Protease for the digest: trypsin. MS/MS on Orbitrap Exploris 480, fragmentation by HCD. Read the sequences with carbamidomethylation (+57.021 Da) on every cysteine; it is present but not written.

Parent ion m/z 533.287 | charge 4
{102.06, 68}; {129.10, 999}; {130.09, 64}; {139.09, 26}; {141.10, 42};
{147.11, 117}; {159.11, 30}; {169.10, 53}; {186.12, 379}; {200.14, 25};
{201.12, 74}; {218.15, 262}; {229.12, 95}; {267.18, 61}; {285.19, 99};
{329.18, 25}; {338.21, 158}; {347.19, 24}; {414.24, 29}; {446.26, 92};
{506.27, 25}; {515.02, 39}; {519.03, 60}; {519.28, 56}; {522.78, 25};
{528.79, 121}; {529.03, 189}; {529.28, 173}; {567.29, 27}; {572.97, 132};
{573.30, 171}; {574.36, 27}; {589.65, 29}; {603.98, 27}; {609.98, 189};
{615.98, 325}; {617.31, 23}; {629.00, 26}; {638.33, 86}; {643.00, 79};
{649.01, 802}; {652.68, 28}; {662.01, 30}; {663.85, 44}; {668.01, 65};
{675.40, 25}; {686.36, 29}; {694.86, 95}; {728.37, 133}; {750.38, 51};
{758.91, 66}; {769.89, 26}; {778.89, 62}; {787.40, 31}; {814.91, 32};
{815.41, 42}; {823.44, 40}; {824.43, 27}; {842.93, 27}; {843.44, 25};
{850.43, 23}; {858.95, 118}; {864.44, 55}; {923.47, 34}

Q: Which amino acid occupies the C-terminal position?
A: It is lysine (K).

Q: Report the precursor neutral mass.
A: Computed: 2129.119 Da. Method: (m/z − 1.00728) × 4.

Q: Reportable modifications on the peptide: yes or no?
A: No modification to report.

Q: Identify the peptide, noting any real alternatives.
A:
1. GKVEAEKARPMEETKVEAK, very strong

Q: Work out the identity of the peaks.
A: 147.11 = y1; 218.15 = y2; 347.19 = y3; 446.26 = y4; 574.36 = y5; 675.40 = y6; 338.21 = y6++; 694.86 = y12++; 758.91 = y13++; 506.27 = y13+++; 823.44 = y14++; 858.95 = y15++; 572.97 = y15+++; 923.47 = y16++; 615.98 = y16+++; 649.01 = y17+++; 519.03 = y18++++; 186.12 = b2; 285.19 = b3; 414.24 = b4; 663.85 = b12++; 728.37 = b13++; 778.89 = b14++; 842.93 = b15++; 638.33 = b17+++; 662.01 = b18+++; 129.10 = y1-H2O; 130.09 = y1-NH3; 200.14 = y2-H2O; 201.12 = y2-NH3; 329.18 = y3-H2O; 850.43 = y15-NH3++; 169.10 = b2-NH3; 267.18 = b3-H2O; 769.89 = b14-H2O++; 528.79 = p-H2O++++; 529.03 = p-NH3++++; 229.12 = internal VE; 102.06 = immonium E; 519.28 = y18++++ isotope; 529.28 = p-NH3++++ isotope; 573.30 = y15+++ isotope